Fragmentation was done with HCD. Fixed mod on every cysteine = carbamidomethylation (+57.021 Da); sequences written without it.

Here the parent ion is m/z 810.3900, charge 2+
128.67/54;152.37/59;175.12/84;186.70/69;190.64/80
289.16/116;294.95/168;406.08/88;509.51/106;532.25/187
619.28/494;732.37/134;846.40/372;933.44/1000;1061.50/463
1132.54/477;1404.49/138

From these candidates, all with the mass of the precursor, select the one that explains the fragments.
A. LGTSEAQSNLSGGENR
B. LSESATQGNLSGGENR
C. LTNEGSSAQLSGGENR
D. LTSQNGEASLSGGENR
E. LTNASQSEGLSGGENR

A - LGTSEAQSNLSGGENR. Matched b and y ion counts: 9 for A, 7 for B, 5 for C, 5 for D and 5 for E.

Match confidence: secure, 99%
Interpreted peaks: 175.12 is y1, 289.16 is y2, 532.25 is y5, 619.28 is y6, 732.37 is y7, 846.40 is y8, 933.44 is y9, 1061.50 is y10, 1132.54 is y11